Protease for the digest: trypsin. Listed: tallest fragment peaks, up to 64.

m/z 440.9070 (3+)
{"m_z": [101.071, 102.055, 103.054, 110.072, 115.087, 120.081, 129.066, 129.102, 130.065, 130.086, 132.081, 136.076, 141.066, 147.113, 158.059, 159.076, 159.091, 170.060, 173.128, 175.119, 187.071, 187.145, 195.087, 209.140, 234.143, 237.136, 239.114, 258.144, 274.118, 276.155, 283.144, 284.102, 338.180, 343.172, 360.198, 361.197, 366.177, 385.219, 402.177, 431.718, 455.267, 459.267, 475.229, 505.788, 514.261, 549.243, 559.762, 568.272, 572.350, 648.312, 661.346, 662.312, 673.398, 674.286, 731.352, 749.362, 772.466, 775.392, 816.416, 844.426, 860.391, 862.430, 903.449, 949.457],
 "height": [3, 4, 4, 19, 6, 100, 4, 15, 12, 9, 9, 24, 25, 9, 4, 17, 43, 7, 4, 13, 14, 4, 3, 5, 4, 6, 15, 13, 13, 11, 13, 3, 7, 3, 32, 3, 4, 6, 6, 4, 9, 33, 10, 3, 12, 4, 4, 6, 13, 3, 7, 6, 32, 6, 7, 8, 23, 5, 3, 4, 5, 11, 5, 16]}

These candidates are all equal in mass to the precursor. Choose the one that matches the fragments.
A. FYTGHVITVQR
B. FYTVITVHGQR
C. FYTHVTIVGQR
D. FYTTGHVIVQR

Option C. How many b and y ions match? 3 for A, 4 for B, 11 for C and 3 for D.

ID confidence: 0.99
Peak labels: 101.071 = imm Q; 110.072 = imm H; 120.081 = imm F; 136.076 = imm Y; 175.119 = y1; 209.140 = internal HV-CO; 237.136 = internal HV; 239.114 = internal TH; 283.144 = a2; 338.180 = internal THV; 343.172 = y3-NH3; 360.198 = y3; 366.177 = b6-H2O^2; 402.177 = internal YTH; 455.267 = y8^2; 459.267 = y4; 505.788 = y9^2; 549.243 = b4; 572.350 = y5; 648.312 = b5; 673.398 = y6; 731.352 = b6-H2O; 749.362 = b6; 772.466 = y7; 844.426 = b7-H2O